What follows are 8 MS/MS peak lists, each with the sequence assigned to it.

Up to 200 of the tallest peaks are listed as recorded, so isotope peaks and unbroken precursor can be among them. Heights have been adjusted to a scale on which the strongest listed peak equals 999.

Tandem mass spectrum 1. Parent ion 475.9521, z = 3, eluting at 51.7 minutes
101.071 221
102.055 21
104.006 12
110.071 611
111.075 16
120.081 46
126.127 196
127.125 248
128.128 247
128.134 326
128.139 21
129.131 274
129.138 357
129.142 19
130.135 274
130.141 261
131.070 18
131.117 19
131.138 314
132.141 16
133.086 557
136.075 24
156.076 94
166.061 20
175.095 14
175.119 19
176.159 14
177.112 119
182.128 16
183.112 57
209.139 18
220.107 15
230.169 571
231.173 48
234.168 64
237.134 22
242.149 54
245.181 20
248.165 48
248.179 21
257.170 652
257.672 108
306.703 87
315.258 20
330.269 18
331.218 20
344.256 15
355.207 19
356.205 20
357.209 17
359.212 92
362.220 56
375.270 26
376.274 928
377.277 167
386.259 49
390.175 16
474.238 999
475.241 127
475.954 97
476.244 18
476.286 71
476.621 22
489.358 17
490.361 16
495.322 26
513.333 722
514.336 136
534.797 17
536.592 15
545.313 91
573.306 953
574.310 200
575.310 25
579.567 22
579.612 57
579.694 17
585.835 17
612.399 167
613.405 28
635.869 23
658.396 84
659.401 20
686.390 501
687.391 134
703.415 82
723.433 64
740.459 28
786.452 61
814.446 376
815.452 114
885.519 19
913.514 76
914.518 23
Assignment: (tmt)-EDVLQVHK(tmt) (0.99)
Error: -3.4 ppm
Assignments: immonium Q 101.071; immonium E 102.055; immonium H 110.071; immonium H M+1 111.075; tag reporter 126.127; tag reporter 127.125; tag reporter 128.128; tag reporter 128.134; tag reporter 128.139; tag reporter 129.131; tag reporter 129.138; tag reporter 129.142; tag reporter 130.135; tag reporter 130.141; tag reporter 131.138; tag reporter M+1 132.141; internal VH-CO 209.139; cleaved tag 230.169; cleaved tag M+1 231.173; internal VH 237.134; internal LQ 242.149; y2^2 257.170; y2^2 M+1 257.672; y3^2 306.703; a1 331.218; b1 359.212; y4-NH3^2 362.220; y1 376.274; y1 M+1 377.277; b2 474.238; b2 M+1 475.241; precursor^3 475.954; b2 M+2 476.244; precursor^3 M+1 476.286; precursor^3 M+2 476.621; y2-H2O 495.322; y2 513.333; y2 M+1 514.336; a3 545.313; b3 573.306; b3 M+1 574.310; b3 M+2 575.310; y3 612.399; y3 M+1 613.405; a4 658.396; a4 M+1 659.401; b4 686.390; b4 M+1 687.391; y4-NH3 723.433; y4 740.459; a5 786.452; b5 814.446; b5 M+1 815.452; a6 885.519; b6 913.514; b6 M+1 914.518

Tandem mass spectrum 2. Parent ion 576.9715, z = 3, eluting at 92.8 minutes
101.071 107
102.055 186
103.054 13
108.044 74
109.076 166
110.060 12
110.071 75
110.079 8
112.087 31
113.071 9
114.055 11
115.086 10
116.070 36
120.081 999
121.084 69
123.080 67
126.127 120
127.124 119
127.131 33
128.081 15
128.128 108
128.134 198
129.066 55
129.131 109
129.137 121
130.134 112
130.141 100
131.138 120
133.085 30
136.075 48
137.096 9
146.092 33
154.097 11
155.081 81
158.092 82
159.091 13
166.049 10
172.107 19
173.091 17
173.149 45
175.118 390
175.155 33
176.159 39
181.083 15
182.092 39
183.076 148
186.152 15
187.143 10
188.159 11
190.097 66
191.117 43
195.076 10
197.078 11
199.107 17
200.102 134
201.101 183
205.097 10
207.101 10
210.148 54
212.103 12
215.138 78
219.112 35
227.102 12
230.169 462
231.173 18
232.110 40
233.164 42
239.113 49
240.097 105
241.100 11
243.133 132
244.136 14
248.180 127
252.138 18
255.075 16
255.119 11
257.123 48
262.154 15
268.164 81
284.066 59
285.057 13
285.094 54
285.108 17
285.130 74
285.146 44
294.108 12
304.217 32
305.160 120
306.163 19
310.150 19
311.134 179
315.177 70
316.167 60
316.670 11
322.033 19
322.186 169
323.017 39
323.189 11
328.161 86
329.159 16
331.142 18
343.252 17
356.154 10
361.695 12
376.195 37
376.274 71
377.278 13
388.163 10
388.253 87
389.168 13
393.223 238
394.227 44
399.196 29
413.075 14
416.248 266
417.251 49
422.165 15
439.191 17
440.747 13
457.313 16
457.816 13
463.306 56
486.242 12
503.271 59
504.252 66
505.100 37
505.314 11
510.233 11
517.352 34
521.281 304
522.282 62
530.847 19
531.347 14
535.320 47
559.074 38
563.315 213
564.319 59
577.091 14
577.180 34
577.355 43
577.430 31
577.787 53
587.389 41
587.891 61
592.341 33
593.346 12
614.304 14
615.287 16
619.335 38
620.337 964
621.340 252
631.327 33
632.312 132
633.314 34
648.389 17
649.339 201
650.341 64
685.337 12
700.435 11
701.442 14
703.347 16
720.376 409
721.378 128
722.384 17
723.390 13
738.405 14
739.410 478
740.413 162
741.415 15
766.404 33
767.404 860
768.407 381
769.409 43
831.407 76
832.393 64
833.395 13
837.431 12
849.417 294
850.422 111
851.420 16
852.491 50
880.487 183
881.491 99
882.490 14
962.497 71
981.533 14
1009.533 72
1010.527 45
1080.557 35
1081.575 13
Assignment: (tmt)-WFGFLEAQQAFR (0.99)
Error: -3.5 ppm
Assignments: immonium Q 101.071; immonium E 102.055; immonium R-NH3 112.087; immonium F 120.081; immonium F M+1 121.084; tag reporter 126.127; tag reporter 127.124; tag reporter 127.131; tag reporter 128.128; tag reporter 128.134; tag reporter 129.131; tag reporter 129.137; tag reporter 130.134; tag reporter 130.141; tag reporter 131.138; y1-NH3 158.092; immonium W 159.091; internal AQ-CO 172.107; y1 175.118; internal AF-CO 191.117; internal AQ 200.102; internal FG 205.097; internal LE-CO 215.138; internal AF 219.112; cleaved tag 230.169; cleaved tag M+1 231.173; internal LE 243.133; internal LE M+1 244.136; internal QQ 257.123; y2-NH3 305.160; y2-NH3 M+1 306.163; y2 322.186; y2 M+1 323.189; internal AQQ 328.161; y3-NH3 376.195; a1 388.253; y3 393.223; y3 M+1 394.227; internal AQQA 399.196; b1 416.248; b1 M+1 417.251; y4-H2O 503.271; y4-NH3 504.252; y4 521.281; y4 M+1 522.282; a2 535.320; b2 563.315; b2 M+1 564.319; a3 592.341; a3 M+1 593.346; b3 620.337; b3 M+1 621.340; y5-NH3 632.312; y5-NH3 M+1 633.314; y5 649.339; y5 M+1 650.341; y6-NH3 703.347; y6 720.376; y6 M+1 721.378; y6 M+2 722.384; y6 M+3 723.390; a4 739.410; a4 M+1 740.413; a4 M+2 741.415; b4 767.404; b4 M+1 768.407; b4 M+2 769.409; y7-H2O 831.407; y7-NH3 832.393; y7-NH3 M+1 833.395; y7 849.417; y7 M+1 850.422; y7 M+2 851.420; a5 852.491; b5 880.487; b5 M+1 881.491; b5 M+2 882.490; y8 962.497; a6 981.533; b6 1009.533; b6 M+1 1010.527; b7 1080.557

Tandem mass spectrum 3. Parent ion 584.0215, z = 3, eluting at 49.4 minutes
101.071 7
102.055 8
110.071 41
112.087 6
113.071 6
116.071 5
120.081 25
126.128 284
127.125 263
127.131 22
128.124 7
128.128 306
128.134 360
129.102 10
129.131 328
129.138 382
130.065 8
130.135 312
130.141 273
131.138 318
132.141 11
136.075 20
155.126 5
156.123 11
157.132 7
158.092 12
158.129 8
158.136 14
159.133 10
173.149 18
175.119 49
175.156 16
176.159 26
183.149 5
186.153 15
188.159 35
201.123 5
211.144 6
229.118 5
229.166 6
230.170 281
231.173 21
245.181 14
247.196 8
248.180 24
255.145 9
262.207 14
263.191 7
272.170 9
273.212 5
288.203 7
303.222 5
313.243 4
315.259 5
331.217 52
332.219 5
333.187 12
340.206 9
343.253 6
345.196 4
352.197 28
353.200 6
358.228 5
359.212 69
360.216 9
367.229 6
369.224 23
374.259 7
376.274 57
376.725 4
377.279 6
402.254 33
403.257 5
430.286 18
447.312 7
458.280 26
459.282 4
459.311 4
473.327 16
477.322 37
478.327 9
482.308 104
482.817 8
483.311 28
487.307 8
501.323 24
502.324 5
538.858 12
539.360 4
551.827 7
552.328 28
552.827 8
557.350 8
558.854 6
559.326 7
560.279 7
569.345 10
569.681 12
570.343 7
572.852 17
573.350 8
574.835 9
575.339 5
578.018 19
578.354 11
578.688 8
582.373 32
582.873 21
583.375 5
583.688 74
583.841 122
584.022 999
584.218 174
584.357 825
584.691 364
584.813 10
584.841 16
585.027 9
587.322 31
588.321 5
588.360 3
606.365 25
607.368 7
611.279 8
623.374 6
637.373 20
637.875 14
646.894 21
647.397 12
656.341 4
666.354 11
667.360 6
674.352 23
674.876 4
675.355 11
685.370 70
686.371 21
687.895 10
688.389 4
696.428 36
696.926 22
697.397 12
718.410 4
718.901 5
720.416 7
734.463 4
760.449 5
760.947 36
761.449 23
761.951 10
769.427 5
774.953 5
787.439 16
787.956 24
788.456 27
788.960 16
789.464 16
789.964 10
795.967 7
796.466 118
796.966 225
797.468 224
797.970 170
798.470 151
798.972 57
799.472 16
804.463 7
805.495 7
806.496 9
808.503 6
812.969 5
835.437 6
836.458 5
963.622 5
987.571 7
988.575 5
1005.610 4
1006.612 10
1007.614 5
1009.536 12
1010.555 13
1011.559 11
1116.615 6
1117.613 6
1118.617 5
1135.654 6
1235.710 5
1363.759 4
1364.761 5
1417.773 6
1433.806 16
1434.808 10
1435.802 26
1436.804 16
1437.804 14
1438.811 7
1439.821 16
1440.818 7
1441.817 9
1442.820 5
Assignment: (tmt)-EVESIK(tmt)ETK(tmt) (0.99)
Error: -3.8 ppm
Assignments: immonium E 102.055; tag reporter 126.128; tag reporter 127.125; tag reporter 127.131; tag reporter 128.124; tag reporter 128.128; tag reporter 128.134; tag reporter 129.131; tag reporter 129.138; tag reporter 130.135; tag reporter 130.141; tag reporter 131.138; tag reporter M+1 132.141; cleaved tag 230.170; cleaved tag M+1 231.173; a1 331.217; a1 M+1 332.219; b1 359.212; b1 M+1 360.216; y1 376.274; y1 M+1 377.279; a2 430.286; b2 458.280; b2 M+1 459.282; y2-H2O 459.311; y2 477.322; y2 M+1 478.327; y5^2 538.858; y5^2 M+1 539.360; a3 559.326; b6^2 572.852; b6^2 M+1 573.350; precursor-H2O^3 578.018; precursor-H2O^3 M+1 578.354; precursor-H2O^3 M+2 578.688; y6^2 582.373; y6^2 M+1 582.873; y6^2 M+2 583.375; precursor^3 584.022; precursor^3 M+1 584.357; precursor^3 M+2 584.691; precursor^3 M+3 585.027; b3 587.322; b3 M+1 588.321; y3-H2O 588.360; y3 606.365; y3 M+1 607.368; b7^2 637.373; b7^2 M+1 637.875; y7^2 646.894; y7^2 M+1 647.397; b4-H2O 656.341; b4 674.352; b4 M+1 675.355; b8^2 687.895; y8^2 696.428; y8^2 M+1 696.926; b5-H2O 769.427; b5 787.439; y4 963.622

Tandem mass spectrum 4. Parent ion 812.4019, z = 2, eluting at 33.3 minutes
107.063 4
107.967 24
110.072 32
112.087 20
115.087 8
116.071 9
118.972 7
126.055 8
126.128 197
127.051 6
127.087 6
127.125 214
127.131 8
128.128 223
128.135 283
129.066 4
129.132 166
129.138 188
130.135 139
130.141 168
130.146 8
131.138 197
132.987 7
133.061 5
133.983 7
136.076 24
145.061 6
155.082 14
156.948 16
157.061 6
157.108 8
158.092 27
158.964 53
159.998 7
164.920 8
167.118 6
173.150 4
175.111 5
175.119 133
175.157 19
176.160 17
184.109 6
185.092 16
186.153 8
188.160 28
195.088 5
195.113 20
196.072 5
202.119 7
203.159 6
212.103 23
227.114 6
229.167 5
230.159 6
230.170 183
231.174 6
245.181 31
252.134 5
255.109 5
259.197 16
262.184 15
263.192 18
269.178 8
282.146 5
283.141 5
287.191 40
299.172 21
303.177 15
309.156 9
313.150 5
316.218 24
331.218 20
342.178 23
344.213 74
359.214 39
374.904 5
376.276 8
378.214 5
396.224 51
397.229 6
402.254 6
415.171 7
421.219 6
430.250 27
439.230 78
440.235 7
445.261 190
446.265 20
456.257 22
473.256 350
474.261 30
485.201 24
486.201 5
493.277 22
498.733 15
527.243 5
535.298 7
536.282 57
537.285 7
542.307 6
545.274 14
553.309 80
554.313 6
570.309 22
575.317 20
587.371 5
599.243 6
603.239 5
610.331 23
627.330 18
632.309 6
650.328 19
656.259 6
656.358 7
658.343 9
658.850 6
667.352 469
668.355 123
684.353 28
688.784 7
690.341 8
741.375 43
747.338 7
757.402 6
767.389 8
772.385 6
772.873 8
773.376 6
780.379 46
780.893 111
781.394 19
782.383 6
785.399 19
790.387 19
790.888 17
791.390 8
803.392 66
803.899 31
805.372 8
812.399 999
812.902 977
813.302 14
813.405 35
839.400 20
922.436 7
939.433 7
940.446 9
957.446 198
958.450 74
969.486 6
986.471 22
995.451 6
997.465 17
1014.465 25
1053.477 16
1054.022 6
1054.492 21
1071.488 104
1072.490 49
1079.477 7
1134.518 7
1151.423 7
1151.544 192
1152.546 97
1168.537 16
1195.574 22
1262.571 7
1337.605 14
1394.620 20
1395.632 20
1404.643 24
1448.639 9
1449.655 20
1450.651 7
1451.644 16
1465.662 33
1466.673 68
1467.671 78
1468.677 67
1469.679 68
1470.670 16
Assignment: (tmt)-GGEPGGTGDGGPPPSR (0.90)
Error: +2.5 ppm
Assignments: immonium R-NH3 112.087; tag reporter 126.128; internal PG-CO 127.087; tag reporter 127.125; tag reporter 127.131; tag reporter 128.128; tag reporter 128.135; tag reporter 129.132; tag reporter 129.138; tag reporter 130.135; tag reporter 130.141; tag reporter 130.146; tag reporter 131.138; internal PG 155.082; y1-H2O 157.108; y1-NH3 158.092; internal PP-CO 167.118; y1 175.119; internal PS 185.092; internal PP 195.113; internal PGG 212.103; cleaved tag 230.170; cleaved tag M+1 231.174; internal GPP 252.134; a1 259.197; internal PPS 282.146; b1 287.191; internal GGPP 309.156; internal PGGT 313.150; a2 316.218; y3-NH3 342.178; b2 344.213; y4-NH3 439.230; y4-NH3 M+1 440.235; a3 445.261; a3 M+1 446.265; y4 456.257; b3 473.256; b3 M+1 474.261; internal PGGTGD 485.201; internal PGGTGD M+1 486.201; y5-H2O 535.298; y5-NH3 536.282; y5-NH3 M+1 537.285; y5 553.309; y5 M+1 554.313; b4 570.309; y6 610.331; b5 627.330; y7-NH3 650.328; a6 656.358; y7 667.352; y7 M+1 668.355; b6 684.353; a7 757.402; b7-H2O 767.389; y8 782.383; b7 785.399; precursor-H2O^2 803.392; precursor-H2O^2 M+1 803.899; precursor^2 812.399; precursor^2 M+1 812.902; precursor^2 M+2 813.405; y9 839.400; y10-H2O 922.436; b9-H2O 939.433; y10 940.446; b9 957.446; b9 M+1 958.450; a10 986.471; y11 997.465; b10 1014.465; b11-H2O 1053.477; y12 1054.492; b11 1071.488; b11 M+1 1072.490; y13-NH3 1134.518; y13 1151.544; y13 M+1 1152.546; b12 1168.537; y14-H2O 1262.571; y15 1337.605

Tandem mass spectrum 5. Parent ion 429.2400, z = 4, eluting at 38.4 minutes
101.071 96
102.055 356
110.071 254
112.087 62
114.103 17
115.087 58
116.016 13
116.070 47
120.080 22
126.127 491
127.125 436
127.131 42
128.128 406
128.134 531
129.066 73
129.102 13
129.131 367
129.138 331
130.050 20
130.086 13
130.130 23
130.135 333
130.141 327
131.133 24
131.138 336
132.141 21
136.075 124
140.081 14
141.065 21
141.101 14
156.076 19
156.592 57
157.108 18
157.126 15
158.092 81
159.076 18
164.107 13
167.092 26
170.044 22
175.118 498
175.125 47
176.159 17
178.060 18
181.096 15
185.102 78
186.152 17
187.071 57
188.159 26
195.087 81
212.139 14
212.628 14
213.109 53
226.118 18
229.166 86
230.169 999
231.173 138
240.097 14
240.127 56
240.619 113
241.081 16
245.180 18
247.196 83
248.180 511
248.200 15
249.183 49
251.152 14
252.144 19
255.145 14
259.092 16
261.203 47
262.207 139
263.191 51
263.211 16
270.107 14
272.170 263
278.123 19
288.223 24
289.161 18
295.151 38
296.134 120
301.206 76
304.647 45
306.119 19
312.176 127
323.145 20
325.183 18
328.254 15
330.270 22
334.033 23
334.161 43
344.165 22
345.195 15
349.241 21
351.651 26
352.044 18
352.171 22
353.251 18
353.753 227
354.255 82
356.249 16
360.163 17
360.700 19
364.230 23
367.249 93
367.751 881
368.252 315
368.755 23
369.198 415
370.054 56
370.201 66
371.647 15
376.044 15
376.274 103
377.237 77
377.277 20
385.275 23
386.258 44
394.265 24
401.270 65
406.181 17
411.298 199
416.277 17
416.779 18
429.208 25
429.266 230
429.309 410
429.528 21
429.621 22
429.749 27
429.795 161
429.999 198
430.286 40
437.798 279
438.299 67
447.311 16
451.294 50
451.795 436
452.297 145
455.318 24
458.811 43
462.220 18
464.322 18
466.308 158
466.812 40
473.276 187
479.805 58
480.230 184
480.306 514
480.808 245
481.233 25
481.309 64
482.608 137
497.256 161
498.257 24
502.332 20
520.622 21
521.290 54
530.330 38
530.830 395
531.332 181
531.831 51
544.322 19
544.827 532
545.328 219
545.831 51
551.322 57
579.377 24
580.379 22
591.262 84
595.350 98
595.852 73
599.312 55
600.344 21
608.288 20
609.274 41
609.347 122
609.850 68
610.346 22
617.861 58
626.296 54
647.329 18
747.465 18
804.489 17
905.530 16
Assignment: (tmt)-FK(tmt)PAGEEQGHR (0.99)
Error: -3.2 ppm
Assignments: immonium Q 101.071; immonium E 102.055; immonium H 110.071; immonium R-NH3 112.087; immonium F 120.080; tag reporter 126.127; tag reporter 127.125; tag reporter 127.131; tag reporter 128.128; tag reporter 128.134; internal AG 129.066; tag reporter 129.131; tag reporter 129.138; tag reporter 130.130; tag reporter 130.135; tag reporter 130.141; tag reporter 131.133; tag reporter 131.138; tag reporter M+1 132.141; y2^2 156.592; y1-H2O 157.108; y1-NH3 158.092; internal GE-CO 159.076; internal GH-CO 167.092; y1 175.118; y3^2 185.102; internal GE 187.071; internal GH 195.087; internal PAG 226.118; cleaved tag 230.169; cleaved tag M+1 231.173; y4-NH3^2 240.619; internal EE-H2O 241.081; internal EE 259.092; y2-NH3 295.151; y5-H2O^2 304.647; y2 312.176; internal QGH 323.145; a1 349.241; y3-NH3 352.171; b2^2 367.751; b2^2 M+1 368.252; b2^2 M+2 368.755; y3 369.198; y3 M+1 370.201; b1 377.237; b3^2 416.277; b4^2 451.795; b4^2 M+1 452.297; internal K(tmt)P 455.318; y4-NH3 480.230; b5^2 480.306; b5^2 M+1 480.808; y4-NH3 M+1 481.233; b5^2 M+2 481.309; y4 497.256; y4 M+1 498.257; b6^2 544.827; b6^2 M+1 545.328; b6^2 M+2 545.831; b7-H2O^2 600.344; y5-H2O 608.288; y5-NH3 609.274; b7^2 609.347; b7^2 M+1 609.850; y5 626.296

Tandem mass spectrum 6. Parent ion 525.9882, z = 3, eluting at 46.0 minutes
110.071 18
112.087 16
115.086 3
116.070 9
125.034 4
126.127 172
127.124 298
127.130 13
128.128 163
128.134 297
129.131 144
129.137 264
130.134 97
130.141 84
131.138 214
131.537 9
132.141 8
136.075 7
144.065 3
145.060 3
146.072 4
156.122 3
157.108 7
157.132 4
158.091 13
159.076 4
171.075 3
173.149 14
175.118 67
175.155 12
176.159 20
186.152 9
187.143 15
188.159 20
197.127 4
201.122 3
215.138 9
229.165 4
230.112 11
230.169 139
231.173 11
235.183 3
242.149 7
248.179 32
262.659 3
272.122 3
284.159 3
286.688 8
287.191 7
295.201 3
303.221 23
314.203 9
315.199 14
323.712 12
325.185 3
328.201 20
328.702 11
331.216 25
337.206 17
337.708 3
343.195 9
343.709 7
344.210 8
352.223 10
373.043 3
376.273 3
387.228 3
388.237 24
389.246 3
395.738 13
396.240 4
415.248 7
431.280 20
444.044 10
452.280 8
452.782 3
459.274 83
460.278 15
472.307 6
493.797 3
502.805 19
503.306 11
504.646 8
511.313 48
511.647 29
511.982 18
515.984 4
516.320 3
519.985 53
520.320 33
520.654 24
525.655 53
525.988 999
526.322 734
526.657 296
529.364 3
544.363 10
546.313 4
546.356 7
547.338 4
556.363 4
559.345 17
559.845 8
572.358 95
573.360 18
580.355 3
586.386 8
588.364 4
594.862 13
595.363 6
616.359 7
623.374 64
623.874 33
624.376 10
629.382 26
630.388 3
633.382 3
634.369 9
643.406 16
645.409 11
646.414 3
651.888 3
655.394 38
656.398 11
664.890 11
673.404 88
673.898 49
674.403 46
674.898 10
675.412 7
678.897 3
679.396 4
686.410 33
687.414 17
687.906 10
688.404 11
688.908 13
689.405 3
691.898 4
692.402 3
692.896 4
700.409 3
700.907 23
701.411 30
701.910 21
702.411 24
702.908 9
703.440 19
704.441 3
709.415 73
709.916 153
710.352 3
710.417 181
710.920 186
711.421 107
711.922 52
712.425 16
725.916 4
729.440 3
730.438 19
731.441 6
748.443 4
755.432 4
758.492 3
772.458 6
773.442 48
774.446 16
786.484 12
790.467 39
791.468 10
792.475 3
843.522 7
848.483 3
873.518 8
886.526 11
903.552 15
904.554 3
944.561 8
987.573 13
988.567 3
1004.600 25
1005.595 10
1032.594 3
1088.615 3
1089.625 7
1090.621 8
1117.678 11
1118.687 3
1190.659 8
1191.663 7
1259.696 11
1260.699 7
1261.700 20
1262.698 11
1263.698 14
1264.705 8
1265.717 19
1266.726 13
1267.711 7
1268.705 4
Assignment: (tmt)-TGALTLSGGGK(tmt)R (0.99)
Error: -5.2 ppm
Assignments: immonium R-NH3 112.087; tag reporter 126.127; tag reporter 127.124; tag reporter 127.130; tag reporter 128.128; tag reporter 128.134; tag reporter 129.131; tag reporter 129.137; tag reporter 130.134; tag reporter 130.141; tag reporter 131.138; tag reporter M+1 132.141; internal SG 145.060; y1-H2O 157.108; y1-NH3 158.091; y1 175.118; internal LT-CO 187.143; internal LT-H2O 197.127; internal LS 201.122; internal LT 215.138; cleaved tag 230.169; cleaved tag M+1 231.173; internal GAL 242.149; y3-NH3^2 286.688; y3^2 295.201; a1 303.221; y4-NH3^2 315.199; y4^2 323.712; b1 331.216; internal GALT 343.195; y5-NH3^2 343.709; y5^2 352.223; y6-NH3^2 387.228; b2 388.237; y6^2 395.738; y6^2 M+1 396.240; a3 431.280; y7^2 452.280; y7^2 M+1 452.782; b3 459.274; b3 M+1 460.278; internal GGK(tmt) 472.307; y8-H2O^2 493.797; y8^2 502.805; y8^2 M+1 503.306; precursor-H2O^3 519.985; precursor-H2O^3 M+1 520.320; precursor-H2O^3 M+2 520.654; precursor^3 525.988; precursor^3 M+1 526.322; precursor^3 M+2 526.657; a4 544.363; y9^2 559.345; y9^2 M+1 559.845; b4 572.358; b4 M+1 573.360; y10^2 594.862; y10^2 M+1 595.363; y11^2 623.374; y11^2 M+1 623.874; y11^2 M+2 624.376; a5 645.409; a5 M+1 646.414; b5-H2O 655.394; b5-H2O M+1 656.398; b5 673.404; b5 M+1 674.403; b5 M+2 675.412; y5-NH3 686.410; y5-NH3 M+1 687.414; y5 703.440; y5 M+1 704.441; a6 758.492; y6-H2O 772.458; y6-NH3 773.442; y6-NH3 M+1 774.446; b6 786.484; y6 790.467; y6 M+1 791.468; y6 M+2 792.475; b7 873.518; y7-NH3 886.526; y7 903.552; y7 M+1 904.554; y8 1004.600; y8 M+1 1005.595; y9 1117.678; y9 M+1 1118.687

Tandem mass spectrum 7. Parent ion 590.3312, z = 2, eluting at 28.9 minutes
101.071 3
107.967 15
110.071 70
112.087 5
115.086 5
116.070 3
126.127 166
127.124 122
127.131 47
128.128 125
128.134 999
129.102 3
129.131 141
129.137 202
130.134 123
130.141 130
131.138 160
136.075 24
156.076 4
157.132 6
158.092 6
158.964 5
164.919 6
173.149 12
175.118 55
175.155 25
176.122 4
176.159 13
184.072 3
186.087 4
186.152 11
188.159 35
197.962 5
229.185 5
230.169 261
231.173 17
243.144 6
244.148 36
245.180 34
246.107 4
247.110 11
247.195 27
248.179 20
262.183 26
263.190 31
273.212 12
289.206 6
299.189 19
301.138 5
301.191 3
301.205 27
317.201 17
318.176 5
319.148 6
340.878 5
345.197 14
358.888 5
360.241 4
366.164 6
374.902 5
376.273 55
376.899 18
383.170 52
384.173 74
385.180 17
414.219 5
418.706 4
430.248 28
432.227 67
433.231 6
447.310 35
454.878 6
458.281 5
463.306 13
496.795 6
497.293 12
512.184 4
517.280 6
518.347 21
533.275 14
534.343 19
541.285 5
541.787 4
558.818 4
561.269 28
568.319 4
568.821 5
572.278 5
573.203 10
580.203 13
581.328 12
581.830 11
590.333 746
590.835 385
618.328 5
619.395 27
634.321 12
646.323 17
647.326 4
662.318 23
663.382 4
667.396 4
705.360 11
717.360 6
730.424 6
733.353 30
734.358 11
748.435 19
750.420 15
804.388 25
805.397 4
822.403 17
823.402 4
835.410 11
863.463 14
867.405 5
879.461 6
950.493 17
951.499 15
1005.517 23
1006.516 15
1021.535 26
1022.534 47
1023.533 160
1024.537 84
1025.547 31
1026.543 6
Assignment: (tmt)-AESEASK(tmt) (0.90)
Error: -5.9 ppm
Assignments: tag reporter 126.127; tag reporter 127.124; tag reporter 127.131; tag reporter 128.128; tag reporter 128.134; tag reporter 129.131; tag reporter 129.137; tag reporter 130.134; tag reporter 130.141; tag reporter 131.138; cleaved tag 230.169; cleaved tag M+1 231.173; a1 273.212; b1 301.205; y1 376.273; b2 430.248; y2 463.306; b3 517.280; y3 534.343; precursor-H2O^2 581.328; precursor-H2O^2 M+1 581.830; precursor^2 590.333; precursor^2 M+1 590.835; a4 618.328; b4 646.323; b4 M+1 647.326; y4 663.382; b5 717.360; y5 750.420; b6 804.388; b6 M+1 805.397; y6 879.461

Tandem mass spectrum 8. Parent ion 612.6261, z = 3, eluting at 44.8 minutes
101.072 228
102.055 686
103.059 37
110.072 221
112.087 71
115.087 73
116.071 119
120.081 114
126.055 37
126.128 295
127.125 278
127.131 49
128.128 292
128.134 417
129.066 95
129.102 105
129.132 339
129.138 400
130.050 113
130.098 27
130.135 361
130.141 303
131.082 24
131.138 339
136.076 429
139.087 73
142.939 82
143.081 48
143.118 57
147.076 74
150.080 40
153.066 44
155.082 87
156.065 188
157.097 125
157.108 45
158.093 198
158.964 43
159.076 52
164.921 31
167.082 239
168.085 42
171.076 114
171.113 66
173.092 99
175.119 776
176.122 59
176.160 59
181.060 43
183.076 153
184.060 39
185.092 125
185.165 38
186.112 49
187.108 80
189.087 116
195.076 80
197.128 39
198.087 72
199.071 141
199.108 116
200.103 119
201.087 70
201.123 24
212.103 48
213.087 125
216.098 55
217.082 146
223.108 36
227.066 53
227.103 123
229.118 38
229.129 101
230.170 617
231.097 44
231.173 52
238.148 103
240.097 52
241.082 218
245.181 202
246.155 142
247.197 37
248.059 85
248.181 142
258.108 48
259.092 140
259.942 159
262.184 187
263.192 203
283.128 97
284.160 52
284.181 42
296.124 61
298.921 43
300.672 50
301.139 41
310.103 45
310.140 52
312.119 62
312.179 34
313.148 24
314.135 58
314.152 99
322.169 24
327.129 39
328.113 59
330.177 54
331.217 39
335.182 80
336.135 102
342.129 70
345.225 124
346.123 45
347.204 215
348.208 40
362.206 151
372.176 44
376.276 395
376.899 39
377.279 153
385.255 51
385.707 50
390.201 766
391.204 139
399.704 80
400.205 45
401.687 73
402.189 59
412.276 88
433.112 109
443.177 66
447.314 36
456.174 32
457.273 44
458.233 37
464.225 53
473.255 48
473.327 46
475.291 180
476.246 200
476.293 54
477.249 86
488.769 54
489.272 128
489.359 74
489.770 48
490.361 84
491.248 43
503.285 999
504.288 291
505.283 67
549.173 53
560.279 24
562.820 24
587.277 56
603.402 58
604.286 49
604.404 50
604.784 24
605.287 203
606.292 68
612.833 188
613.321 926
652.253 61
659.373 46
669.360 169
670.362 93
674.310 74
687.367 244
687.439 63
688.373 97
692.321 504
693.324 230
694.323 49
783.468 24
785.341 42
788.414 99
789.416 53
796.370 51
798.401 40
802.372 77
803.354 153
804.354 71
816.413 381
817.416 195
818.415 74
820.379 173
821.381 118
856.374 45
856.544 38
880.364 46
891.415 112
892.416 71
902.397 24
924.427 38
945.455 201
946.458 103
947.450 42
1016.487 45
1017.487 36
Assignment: (tmt)-C(cam)LPSEEAQSEETAR (0.99)
Error: -0.3 ppm
Assignments: immonium Q 101.072; immonium E 102.055; immonium E M+1 103.059; immonium R-NH3 112.087; tag reporter 126.128; tag reporter 127.125; tag reporter 127.131; tag reporter 128.128; tag reporter 128.134; tag reporter 129.132; tag reporter 129.138; tag reporter 130.135; tag reporter 130.141; tag reporter 131.138; y1-H2O 157.108; y1-NH3 158.093; y1 175.119; y1 M+1 176.122; y2-NH3 229.129; cleaved tag 230.170; cleaved tag M+1 231.173; y2 246.155; internal PSE-H2O 296.124; internal PSE 314.135; internal SEE-H2O 328.113; y3-NH3 330.177; internal SEE 346.123; y3 347.204; y3 M+1 348.208; a1 362.206; b1 390.201; b1 M+1 391.204; y7-H2O^2 401.687; y7-H2O^2 M+1 402.189; internal PSEE 443.177; y4-H2O 458.233; a2 475.291; y4 476.246; a2 M+1 476.293; y4 M+1 477.249; b2 503.285; b2 M+1 504.288; y5-H2O 587.277; y5 605.287; y5 M+1 606.292; a4 659.373; b4-H2O 669.360; b4-H2O M+1 670.362; y6-H2O 674.310; b4 687.367; b4 M+1 688.373; y6 692.321; y6 M+1 693.324; y6 M+2 694.323; a5 788.414; a5 M+1 789.416; b5-H2O 798.401; y7-H2O 802.372; y7-NH3 803.354; y7-NH3 M+1 804.354; b5 816.413; b5 M+1 817.416; b5 M+2 818.415; y7 820.379; y7 M+1 821.381; y8 891.415; y8 M+1 892.416; b6 945.455; b6 M+1 946.458; b7 1016.487; b7 M+1 1017.487

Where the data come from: Taxonomy: Mus musculus. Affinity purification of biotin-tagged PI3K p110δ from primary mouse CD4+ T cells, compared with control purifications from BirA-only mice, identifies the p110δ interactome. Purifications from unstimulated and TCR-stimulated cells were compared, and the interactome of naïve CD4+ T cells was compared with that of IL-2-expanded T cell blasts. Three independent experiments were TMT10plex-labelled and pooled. Recorded for this sample: material: CD4+ T cell blasts; extract: streptavidin affinity purification; mixed: p110δ-AviTag vs control pull-down, unstimulated vs TCR-stimulated. The peptides result from digestion with trypsin. The spectra come from Q Exactive Plus, and fragmentation was by HCD.